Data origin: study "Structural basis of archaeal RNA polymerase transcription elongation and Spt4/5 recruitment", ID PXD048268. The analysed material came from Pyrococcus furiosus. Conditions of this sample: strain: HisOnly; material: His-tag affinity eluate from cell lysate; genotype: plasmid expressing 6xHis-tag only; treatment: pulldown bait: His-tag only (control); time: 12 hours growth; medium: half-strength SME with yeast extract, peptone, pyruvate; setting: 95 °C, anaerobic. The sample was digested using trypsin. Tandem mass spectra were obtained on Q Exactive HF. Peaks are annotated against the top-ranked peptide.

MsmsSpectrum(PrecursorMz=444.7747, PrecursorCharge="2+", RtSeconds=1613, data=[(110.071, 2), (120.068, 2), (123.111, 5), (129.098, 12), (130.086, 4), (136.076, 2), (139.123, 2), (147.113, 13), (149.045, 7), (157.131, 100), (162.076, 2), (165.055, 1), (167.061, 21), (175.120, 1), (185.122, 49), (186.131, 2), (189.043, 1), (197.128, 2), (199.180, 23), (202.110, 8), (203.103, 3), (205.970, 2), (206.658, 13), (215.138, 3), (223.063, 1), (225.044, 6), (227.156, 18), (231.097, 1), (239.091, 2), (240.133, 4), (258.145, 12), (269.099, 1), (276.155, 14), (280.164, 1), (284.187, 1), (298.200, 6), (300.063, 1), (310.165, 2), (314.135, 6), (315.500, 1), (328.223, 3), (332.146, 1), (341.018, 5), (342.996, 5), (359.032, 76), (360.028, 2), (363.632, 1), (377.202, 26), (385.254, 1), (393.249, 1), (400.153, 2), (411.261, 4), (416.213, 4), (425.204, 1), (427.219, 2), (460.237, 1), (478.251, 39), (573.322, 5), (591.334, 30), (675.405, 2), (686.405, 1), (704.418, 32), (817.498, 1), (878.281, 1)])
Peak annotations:
157.131 → a2
478.251 → y4
704.418 → y6
591.334 → y5
377.202 → y3
276.155 → y2
147.113 → y1
258.145 → y2-18
314.135 → internal TTE-18
573.322 → y5-18
130.086 → y1-17
215.138 → internal IT
328.223 → internal LIT
203.103 → internal TT
197.128 → internal IT-18
332.146 → internal TTE
686.405 → y6-18
817.498 → y7
231.097 → internal TE
460.237 → y4-18
First choice: ALLITTEK, probability 99%
Modifications: none
Molecular formula: C40H73N9O13
Theoretical neutral mass: 887.5328 Da
Precursor mass error: +2.3 ppm
Bonds covered: 7 of 7
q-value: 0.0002
Organism: Pyrococcus furiosus
Measured neutral mass: 887.535 Da
Residues the ladder does not order: none